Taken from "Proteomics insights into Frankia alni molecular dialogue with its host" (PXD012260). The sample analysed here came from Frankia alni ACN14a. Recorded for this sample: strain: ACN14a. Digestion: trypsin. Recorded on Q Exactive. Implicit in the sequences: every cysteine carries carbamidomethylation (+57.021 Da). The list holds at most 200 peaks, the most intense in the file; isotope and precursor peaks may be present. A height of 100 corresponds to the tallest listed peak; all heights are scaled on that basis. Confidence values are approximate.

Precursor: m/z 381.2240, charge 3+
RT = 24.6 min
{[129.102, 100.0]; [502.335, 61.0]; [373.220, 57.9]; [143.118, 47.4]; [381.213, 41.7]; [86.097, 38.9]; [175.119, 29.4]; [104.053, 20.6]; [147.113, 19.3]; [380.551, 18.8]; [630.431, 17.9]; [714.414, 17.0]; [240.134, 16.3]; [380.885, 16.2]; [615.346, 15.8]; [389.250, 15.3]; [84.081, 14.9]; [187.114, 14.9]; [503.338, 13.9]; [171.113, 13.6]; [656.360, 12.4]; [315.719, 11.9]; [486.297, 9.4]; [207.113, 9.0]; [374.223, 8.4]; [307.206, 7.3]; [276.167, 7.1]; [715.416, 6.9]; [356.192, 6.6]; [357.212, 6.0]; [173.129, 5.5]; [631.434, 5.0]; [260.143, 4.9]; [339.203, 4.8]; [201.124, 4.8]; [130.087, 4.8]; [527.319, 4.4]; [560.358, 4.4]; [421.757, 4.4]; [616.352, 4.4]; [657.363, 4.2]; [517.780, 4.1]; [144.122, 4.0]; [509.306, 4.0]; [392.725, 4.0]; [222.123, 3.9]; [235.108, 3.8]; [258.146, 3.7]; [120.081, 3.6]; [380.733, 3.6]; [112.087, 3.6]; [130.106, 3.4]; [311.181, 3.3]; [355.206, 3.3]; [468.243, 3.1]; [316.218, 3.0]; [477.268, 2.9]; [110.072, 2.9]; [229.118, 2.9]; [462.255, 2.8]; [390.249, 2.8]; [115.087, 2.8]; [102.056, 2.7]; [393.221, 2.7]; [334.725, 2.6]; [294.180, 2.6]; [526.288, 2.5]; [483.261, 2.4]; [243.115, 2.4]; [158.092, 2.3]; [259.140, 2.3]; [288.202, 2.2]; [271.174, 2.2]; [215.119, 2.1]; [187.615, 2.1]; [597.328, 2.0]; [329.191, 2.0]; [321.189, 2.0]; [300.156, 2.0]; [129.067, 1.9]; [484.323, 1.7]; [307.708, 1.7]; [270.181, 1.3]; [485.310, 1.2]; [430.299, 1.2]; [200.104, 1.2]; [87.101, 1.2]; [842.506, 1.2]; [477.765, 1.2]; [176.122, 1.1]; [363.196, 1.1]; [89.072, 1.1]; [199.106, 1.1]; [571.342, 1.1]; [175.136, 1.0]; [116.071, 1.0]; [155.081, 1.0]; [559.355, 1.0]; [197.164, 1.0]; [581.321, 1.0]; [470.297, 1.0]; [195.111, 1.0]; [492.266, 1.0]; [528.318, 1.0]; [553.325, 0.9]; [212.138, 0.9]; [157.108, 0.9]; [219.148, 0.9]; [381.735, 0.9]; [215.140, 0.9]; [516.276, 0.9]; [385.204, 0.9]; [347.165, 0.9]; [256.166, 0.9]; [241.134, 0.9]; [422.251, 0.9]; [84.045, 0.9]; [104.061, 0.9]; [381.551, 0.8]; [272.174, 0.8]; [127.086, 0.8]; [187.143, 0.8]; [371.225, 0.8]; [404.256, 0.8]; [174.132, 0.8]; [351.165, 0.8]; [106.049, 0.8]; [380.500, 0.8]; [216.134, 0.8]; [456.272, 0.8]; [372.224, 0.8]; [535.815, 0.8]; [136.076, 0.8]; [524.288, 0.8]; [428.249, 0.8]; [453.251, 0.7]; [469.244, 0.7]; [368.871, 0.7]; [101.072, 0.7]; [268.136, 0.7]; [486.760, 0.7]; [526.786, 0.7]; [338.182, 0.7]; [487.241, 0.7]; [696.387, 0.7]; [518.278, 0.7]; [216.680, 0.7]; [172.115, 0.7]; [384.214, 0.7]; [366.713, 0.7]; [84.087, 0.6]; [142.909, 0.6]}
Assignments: 175.12 y1 +R, 276.17 y2 +T, 373.22 y3 +P, 187.11 y3++, 615.35 y5 +EI, 714.41 y6 +V, 842.51 y7 +K, 421.76 y7++, 535.82 y9++ +VE, 171.11 b2 +AV, 300.16 b3 +E, 428.25 b4 +K, 527.32 b5 +V, 656.36 b6 +E, 157.11 y1-H2O, 158.09 y1-NH3, 259.14 y2-NH3, 355.21 y3-H2O, 356.19 y3-NH3, 509.31 b5-H2O, 143.12 a2, 199.11 internal PT, 201.12 internal VE-CO, 229.12 internal VE, 240.13 internal EK-H2O, 258.15 internal EK, 339.20 internal VEK-H2O, 357.21 internal VEK, 470.30 internal KVEI, 84.05 immonium E-H2O, 84.08 immonium K-NH3, 86.10 immonium L/I, 102.06 immonium E, 112.09 immonium R-NH3, 87.10 immonium L/I isotope, 144.12 a2 isotope, 172.12 b2 isotope, 176.12 y1 isotope, 187.62 y3++ isotope, 374.22 y3 isotope, 528.32 b5 isotope, 616.35 y5 isotope, 657.36 b6 isotope, 715.42 y6 isotope
Peptide matches:
1. AVEKVEIPTR - 99%
Modified residues: none
Molecular formula: C50H88N14O16
Precursor mass error: -0.1 ppm
Protein: Uncharacterized protein (FRAAL1793, Q0RPT4)
Organism: Frankia alni
Precursor neutral mass: 1140.650 Da
Order taken from the database: none